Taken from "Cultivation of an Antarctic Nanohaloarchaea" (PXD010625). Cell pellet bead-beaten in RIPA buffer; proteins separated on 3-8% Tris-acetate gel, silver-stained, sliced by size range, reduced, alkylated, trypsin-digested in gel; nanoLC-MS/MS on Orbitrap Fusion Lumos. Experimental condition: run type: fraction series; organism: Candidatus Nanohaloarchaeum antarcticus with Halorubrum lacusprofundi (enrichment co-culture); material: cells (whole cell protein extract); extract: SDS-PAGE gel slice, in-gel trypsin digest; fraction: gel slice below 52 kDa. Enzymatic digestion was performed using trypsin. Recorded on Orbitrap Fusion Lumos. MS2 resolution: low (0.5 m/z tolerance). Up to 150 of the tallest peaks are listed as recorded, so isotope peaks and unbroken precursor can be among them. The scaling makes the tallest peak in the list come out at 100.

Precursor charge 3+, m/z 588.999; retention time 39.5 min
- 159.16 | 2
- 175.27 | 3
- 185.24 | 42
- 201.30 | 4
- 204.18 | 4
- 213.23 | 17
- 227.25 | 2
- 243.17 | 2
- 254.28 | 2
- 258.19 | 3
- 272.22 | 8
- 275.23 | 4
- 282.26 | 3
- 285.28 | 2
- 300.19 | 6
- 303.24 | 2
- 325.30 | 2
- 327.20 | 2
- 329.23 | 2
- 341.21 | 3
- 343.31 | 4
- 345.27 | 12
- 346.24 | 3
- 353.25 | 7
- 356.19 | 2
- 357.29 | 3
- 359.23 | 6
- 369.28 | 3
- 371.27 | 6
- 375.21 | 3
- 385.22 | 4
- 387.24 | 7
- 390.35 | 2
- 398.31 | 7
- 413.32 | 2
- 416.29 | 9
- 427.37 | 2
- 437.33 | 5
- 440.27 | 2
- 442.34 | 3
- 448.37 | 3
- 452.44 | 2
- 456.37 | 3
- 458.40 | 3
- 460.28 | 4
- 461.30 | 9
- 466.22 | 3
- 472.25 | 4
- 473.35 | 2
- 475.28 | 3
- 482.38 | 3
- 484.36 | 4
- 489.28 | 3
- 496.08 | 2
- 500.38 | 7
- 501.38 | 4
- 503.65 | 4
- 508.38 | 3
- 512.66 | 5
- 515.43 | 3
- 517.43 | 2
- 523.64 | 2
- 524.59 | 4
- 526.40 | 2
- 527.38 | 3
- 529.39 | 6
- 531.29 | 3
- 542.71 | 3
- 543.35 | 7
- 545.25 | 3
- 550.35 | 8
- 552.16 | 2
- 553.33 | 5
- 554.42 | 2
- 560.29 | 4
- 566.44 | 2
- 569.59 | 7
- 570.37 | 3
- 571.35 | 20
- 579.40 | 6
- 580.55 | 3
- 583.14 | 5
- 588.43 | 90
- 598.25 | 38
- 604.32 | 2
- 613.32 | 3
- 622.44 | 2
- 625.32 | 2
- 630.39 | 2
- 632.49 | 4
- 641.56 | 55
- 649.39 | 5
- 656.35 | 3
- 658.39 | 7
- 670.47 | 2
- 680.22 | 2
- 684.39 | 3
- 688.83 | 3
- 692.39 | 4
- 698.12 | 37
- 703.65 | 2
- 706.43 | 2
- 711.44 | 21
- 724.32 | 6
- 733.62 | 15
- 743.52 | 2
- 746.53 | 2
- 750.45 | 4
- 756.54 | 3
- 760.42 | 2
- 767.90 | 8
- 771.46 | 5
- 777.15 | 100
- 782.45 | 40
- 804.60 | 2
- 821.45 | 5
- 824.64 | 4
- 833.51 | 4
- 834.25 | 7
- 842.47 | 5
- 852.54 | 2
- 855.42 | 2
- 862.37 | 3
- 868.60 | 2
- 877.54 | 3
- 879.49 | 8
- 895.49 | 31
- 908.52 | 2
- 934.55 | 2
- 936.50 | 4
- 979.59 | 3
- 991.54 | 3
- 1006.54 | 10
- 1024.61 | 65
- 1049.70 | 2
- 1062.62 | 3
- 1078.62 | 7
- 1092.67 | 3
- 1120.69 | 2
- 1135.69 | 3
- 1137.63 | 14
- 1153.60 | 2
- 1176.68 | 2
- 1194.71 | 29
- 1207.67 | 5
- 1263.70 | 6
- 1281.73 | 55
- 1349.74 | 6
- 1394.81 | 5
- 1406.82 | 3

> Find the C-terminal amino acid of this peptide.
Lysine (K).

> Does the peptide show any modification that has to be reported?
No, nothing to report.

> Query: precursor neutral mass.
Take the m/z, subtract 1.00728, multiply what remains by 3, and you get 1763.975 Da.

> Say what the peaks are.
185.24 a2, 204.18 y2, 213.23 b2, 272.22 a3, 275.23 y3, 282.26 b3-H2O, 300.19 b3, 353.25 b4-H2O, 371.27 b4, 461.30 y5, 484.36 b5, 571.35 b6, 598.25 y6, 641.56 y13 2+, 698.12 y14 2+, 711.44 y7, 733.62 y15 2+, 777.15 y16 2+, 782.45 y8, 833.51 y17 2+, 895.49 y9, 1006.54 y10-H2O, 1024.61 y10, 1137.63 y11, 1194.71 y12, 1281.73 y13, 1394.81 y14

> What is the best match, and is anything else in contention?
VISAISGIEIALHDAAGK
Certainty: almost certain, 99%
Runners-up: nothing close

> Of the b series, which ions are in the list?
b2, b3, b4, b5 and b6.